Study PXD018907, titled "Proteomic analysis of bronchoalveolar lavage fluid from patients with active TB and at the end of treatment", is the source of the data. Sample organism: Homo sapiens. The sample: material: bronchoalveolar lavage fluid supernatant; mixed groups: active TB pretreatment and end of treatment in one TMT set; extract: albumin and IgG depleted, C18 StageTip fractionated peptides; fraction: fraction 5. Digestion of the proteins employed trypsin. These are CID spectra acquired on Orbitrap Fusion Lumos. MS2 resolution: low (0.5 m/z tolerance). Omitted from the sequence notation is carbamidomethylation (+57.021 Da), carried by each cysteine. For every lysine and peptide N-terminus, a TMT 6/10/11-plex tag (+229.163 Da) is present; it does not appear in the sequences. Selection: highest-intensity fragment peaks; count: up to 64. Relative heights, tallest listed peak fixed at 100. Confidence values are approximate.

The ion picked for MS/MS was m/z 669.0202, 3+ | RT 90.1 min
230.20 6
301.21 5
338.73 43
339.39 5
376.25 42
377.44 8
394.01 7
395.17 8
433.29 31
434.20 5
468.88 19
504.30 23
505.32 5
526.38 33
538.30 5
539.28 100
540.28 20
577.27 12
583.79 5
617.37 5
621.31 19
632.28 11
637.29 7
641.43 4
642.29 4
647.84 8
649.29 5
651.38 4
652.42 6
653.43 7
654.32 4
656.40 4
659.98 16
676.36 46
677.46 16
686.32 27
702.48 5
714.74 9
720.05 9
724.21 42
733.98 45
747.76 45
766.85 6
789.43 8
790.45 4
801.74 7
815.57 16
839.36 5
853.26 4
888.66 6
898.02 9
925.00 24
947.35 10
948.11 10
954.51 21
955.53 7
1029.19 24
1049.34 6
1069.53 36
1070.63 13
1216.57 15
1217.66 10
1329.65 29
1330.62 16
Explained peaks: y1 376.25, y2 539.28, y4 789.43, y4++ 395.17, y6++ 526.38, y7++ 583.79, y9++ 714.74, b1 301.21, b3 577.27, b5 839.36, b6 954.51, b7 1069.53, b8 1216.57, b10++ 733.98, b11++ 815.57, y3++ or b4++ 338.73, y5++ or b6-H2O++ 468.88, y3 or b4 676.36, y8 or b9 1329.65, y1 isotope 377.44, y2 isotope 540.28, y4 isotope 790.45, b6 isotope 955.53, b7 isotope 1070.63, b8 isotope 1217.66
Peptide candidates:
  AFEVYDDFLHYK [high, 99%]
PTMs: only the fixed ones
Chemical formula: C91[13C]8H139N17[15N]2O25
Calculated monoisotopic mass: 2004.0399 Da
Error: -0.5 ppm
Share of listed intensity explained: 55%
Backbone bonds with an ion: 8 of 11
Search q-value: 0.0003
Protein match: Dipeptidyl peptidase 1 (CTSC, P53634)
Taxon: Homo sapiens
Precursor neutral mass: 2004.039 Da
Peptide ends: one end was not made by the enzyme
Order not shown by the fragments: F2-E3, V4-Y5, L9-H10